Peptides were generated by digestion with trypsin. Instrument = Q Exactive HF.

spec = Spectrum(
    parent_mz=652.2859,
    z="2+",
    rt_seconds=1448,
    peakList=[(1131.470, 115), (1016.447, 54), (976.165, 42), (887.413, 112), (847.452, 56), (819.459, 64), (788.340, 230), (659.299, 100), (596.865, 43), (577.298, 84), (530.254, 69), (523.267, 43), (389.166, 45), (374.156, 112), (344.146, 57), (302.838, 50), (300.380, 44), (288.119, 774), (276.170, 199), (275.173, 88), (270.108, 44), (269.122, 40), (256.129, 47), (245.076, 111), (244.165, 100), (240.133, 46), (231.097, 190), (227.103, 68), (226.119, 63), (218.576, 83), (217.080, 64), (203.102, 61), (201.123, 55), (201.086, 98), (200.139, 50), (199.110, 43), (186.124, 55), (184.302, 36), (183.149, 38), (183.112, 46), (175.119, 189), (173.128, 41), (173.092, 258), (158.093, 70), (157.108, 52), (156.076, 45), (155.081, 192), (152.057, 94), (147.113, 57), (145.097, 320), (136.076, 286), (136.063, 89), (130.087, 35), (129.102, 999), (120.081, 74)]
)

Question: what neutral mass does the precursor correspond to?
A neutral mass of 1302.557 Da follows from (m/z − 1.00728) × 2.

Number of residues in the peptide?
11 residues in total.

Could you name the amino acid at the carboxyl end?
Glutamate, E.

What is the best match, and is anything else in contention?
TADEVEERPEE
Match confidence: near certain, 99%

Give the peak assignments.
145.097 -> a2, 155.081 -> b2-18, 173.092 -> b2, 270.108 -> b3-18, 288.119 -> b3, 344.146 -> int. DEV, 374.156 -> y3, 530.254 -> y4, 659.299 -> y5, 788.340 -> y6, 887.413 -> y7, 1016.447 -> y8, 1131.470 -> y9